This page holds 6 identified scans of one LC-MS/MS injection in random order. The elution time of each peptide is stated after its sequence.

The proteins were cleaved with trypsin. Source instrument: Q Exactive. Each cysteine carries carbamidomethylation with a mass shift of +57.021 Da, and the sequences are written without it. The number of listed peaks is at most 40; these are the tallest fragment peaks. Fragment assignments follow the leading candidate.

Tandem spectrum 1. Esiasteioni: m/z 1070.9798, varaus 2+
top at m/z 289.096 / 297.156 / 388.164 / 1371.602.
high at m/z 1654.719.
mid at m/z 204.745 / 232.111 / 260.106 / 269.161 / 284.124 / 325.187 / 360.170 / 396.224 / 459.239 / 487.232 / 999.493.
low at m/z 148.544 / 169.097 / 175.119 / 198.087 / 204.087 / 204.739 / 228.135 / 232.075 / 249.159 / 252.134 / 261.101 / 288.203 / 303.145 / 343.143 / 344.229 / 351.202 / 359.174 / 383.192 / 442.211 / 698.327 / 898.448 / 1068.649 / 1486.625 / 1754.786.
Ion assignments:
* 175.119 = y1 +R
* 288.203 = y2 +L
* 698.327 = y5 +CSY
* 898.448 = y7 +SI
* 999.493 = y8 +T
* 1371.602 = y11 +PCD
* 1486.625 = y12 +D
* 1654.719 = y14 +PA
* 289.096 = b3 +GAC
* 388.164 = b4 +V
* 487.232 = b5 +V
* 261.101 = a3
* 360.170 = a4
* 459.239 = a5
* 169.097 = int(PA)
* 232.075 = int(AC)
* 232.111 = int(CV-CO)
* 260.106 = int(CV)
* 284.124 = int(PAD)
* 359.174 = int(CVV)
* 383.192 = int(VPAD)
Likeliest peptide: GACVVPADPCDTSICSYLR
Posterior probability: 99%
Recorded at 75.5 min

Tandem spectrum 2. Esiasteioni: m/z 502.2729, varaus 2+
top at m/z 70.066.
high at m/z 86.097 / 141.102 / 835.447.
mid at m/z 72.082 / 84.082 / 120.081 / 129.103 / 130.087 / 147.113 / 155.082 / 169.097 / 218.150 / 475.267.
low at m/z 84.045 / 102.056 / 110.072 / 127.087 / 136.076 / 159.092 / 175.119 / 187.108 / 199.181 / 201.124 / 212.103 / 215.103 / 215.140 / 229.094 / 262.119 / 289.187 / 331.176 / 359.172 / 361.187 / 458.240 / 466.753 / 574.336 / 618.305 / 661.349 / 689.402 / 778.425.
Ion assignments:
* 147.113 = y1 +K
* 218.150 = y2 +A
* 289.187 = y3 +A
* 475.267 = y4 +W
* 574.336 = y5 +V
* 778.425 = y7 +GF
* 835.447 = y8 +G
* 466.753 = y9++ +P
* 169.097 = b2 +AP
* 129.103 = y1-H2O
* 130.087 = y1-NH3
* 201.124 = y2-NH3
* 458.240 = y4-NH3
* 141.102 = a2
* 127.087 = int(PG-CO)
* 155.082 = int(PG)
* 212.103 = int(PGG)
* 262.119 = int(GGF)
* 359.172 = int(PGGF)
* 361.187 = int(GGFV)
* 70.066 = imm P
* 72.082 = imm V
* 84.082 = imm K-NH3
* 120.081 = imm F
* 159.092 = imm W
Likeliest peptide: APGGFVWAAK
Posterior probability: 99%
Recorded at 62.7 min

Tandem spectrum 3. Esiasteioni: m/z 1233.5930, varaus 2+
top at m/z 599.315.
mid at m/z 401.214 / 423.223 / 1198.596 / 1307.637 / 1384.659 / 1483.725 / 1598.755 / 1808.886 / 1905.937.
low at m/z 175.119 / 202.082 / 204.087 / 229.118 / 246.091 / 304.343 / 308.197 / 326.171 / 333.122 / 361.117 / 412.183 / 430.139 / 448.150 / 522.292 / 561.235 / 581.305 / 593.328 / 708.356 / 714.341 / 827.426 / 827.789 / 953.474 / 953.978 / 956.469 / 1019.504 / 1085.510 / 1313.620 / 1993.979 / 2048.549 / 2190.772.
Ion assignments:
* 175.119 = y1 +R
* 401.214 = y3 +PE
* 599.315 = y5 +PT
* 714.341 = y6 +D
* 827.426 = y7 +L
* 956.469 = y8 +E
* 1085.510 = y9 +E
* 1198.596 = y10 +I
* 1313.620 = y11 +D
* 1384.659 = y12 +A
* 1483.725 = y13 +V
* 1598.755 = y14 +D
* 1808.886 = y16 +PL
* 1905.937 = y17 +P
* 953.474 = y17++
* 229.118 = b2 +ID
* 561.235 = b5 +MNS
* 581.305 = y5-H2O
* 202.082 = int(NS)
* 246.091 = int(MN)
* 308.197 = int(PPL)
* 326.171 = int(PLD)
* 333.122 = int(MNS)
* 361.117 = int(DMN)
* 423.223 = int(PPLD)
* 448.150 = int(DMNS)
* 522.292 = int(PPLDV)
* 593.328 = int(PPLDVA)
* 953.978 = y17++ iso1
Likeliest peptide: IDMNSPPLDVADIEELDPTPER
Posterior probability: 99%
Recorded at 91.8 min

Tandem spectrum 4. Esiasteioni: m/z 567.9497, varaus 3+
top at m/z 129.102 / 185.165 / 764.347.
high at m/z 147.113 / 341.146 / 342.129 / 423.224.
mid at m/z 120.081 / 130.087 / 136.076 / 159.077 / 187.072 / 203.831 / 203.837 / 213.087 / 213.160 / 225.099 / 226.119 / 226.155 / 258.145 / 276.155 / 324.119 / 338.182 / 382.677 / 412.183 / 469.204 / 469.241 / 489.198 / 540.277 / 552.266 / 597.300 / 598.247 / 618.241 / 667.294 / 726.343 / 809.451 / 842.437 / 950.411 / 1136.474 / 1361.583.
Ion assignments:
* 147.113 = y1 +K
* 276.155 = y2 +E
* 423.224 = y3 +F
* 552.266 = y4 +E
* 667.294 = y5 +D
* 764.347 = y6 +P
* 382.677 = y6++
* 950.411 = y8 +GE
* 1136.474 = y10 +DA
* 1361.583 = y12 +PQ
* 213.160 = b2 +IV
* 809.451 = b8
* 129.102 = y1-H2O
* 130.087 = y1-NH3
* 258.145 = y2-H2O
* 185.165 = a2
* 159.077 = int(DA-CO)
* 187.072 = int(DA)
* 213.087 = int(PD)
* 226.119 = int(PQ)
* 226.155 = int(KP)
* 324.119 = int(EPD-H2O)
* 341.146 = int(PQD)
* 342.129 = int(EPD)
* 412.183 = int(PQDA)
* 469.204 = int(PQDAG)
* 469.241 = int(KPQD)
* 489.198 = int(PDEF)
* 598.247 = int(PQDAGE)
* 618.241 = int(PDEFE)
* 120.081 = imm F
Likeliest peptide: IVKPQDAGEPDEFEK
Posterior probability: 99%
Recorded at 44.2 min

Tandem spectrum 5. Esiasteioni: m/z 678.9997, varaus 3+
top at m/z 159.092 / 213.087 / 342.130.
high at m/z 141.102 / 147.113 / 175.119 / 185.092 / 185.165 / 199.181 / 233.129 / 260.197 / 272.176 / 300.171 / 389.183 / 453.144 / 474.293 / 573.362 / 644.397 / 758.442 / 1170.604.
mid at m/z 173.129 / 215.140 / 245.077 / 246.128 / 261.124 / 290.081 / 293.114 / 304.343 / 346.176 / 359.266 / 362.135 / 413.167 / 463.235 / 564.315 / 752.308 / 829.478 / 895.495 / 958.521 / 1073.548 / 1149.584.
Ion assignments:
* 147.113 = y1 +K
* 260.197 = y2 +L
* 359.266 = y3 +V
* 474.293 = y4 +D
* 573.362 = y5 +V
* 644.397 = y6 +A
* 758.442 = y7 +N
* 829.478 = y8 +A
* 958.521 = y9 +E
* 1073.548 = y10 +D
* 1170.604 = y11 +P
* 300.171 = b2 +IW
* 463.235 = b3 +Y
* 752.308 = b5 +EC
* 272.176 = a2
* 185.092 = int(PD-CO)
* 213.087 = int(PD)
* 245.077 = int(DE)
* 290.081 = int(EC)
* 293.114 = int(YE)
* 342.130 = int(PDE)
* 413.167 = int(PDEA)
* 453.144 = int(YEC)
* 159.092 = imm W
Likeliest peptide: IWYECIPDEANAVDVLK
Posterior probability: 99%
Recorded at 89.2 min

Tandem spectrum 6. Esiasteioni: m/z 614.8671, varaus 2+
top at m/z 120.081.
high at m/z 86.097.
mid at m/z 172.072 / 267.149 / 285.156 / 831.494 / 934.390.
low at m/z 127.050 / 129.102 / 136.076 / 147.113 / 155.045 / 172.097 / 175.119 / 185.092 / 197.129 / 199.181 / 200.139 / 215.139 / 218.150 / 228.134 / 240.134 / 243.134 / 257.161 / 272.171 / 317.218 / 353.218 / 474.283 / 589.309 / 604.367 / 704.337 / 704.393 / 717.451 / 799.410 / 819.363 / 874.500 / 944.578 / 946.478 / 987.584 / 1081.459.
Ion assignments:
* 147.113 = y1 +K
* 218.150 = y2 +A
* 317.218 = y3 +V
* 604.367 = y6 +SSL
* 717.451 = y7 +L
* 831.494 = y8 +N
* 944.578 = y9 +I
* 172.072 = b2 +GN
* 285.156 = b3 +I
* 129.102 = y1-H2O
* 200.139 = y2-H2O
* 155.045 = b2-NH3
* 257.161 = a3
* 86.097 = imm L/I
Likeliest peptide: GNIINLSSLVAK
Posterior probability: 99%
Recorded at 80.0 min